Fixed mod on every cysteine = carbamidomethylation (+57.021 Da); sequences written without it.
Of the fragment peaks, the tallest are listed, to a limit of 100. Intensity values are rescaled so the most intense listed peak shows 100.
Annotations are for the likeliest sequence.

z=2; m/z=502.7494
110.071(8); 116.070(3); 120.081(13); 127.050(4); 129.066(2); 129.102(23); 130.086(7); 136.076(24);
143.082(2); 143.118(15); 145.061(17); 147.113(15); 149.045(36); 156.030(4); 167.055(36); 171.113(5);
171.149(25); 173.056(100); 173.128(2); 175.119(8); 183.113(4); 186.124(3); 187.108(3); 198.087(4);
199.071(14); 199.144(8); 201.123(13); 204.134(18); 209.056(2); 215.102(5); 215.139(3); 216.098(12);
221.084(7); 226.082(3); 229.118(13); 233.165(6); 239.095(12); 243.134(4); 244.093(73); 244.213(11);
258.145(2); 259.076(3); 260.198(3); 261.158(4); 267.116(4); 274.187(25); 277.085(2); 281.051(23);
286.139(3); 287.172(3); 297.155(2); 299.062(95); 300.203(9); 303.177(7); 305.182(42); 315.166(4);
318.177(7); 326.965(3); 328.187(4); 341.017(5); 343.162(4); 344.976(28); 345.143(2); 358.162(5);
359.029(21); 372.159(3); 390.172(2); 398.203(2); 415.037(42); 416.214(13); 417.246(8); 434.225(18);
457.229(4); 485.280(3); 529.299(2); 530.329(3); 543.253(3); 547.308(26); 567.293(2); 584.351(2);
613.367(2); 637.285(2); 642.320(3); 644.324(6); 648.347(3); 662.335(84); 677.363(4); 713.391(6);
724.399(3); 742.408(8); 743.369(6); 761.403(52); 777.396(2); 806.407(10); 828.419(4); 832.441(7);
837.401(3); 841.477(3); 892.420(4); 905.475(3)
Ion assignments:
147.113	y1 +K
204.134	y2 +G
305.182	y3 +T
434.225	y4 +E
547.308	y5 +I
662.335	y6 +D
761.403	y7 +V
832.441	y8 +A
173.056	b2 +DG
244.093	b3 +A
343.162	b4 +V
129.102	y1-18
130.086	y1-17
186.124	y2-18
187.108	y2-17
287.172	y3-18
416.214	y4-18
529.299	y5-18
644.324	y6-18
226.082	b3-18
145.061	a2
216.098	a3
315.166	a4
129.066	int GA
143.118	int AV-28
171.113	int AV
201.123	int DI-28
215.102	int VD
215.139	int IE-28
229.118	int DI
243.134	int IE
286.139	int AVD
328.187	int VDI
358.162	int DIE
457.229	int VDIE
Likeliest peptide: DGAVDIETGK
Estimated probability: 99%
Other candidates: none found
Modifications: none; Calculated mass: 1003.4822 Da; Explained intensity: 50%; Backbone bonds with an ion: 8 of 9; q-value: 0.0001; Protein: Chaperonin 1 60 kDa (EHI_178570, A0A8U0WP12); Precursor neutral mass: 1003.484 Da

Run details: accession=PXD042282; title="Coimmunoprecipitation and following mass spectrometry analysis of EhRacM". The sample was prepared from Entamoeba histolytica HM-1:IMSS. Sample details: strain: HM-1:IMSS; material: trophozoites; genotype: empty vector (pEhEx-HA mock); treatment: DSP crosslinking; medium: BIS medium; extract: anti-HA co-immunoprecipitation eluate. The sample was digested using trypsin. The instrument was Orbitrap Fusion Lumos.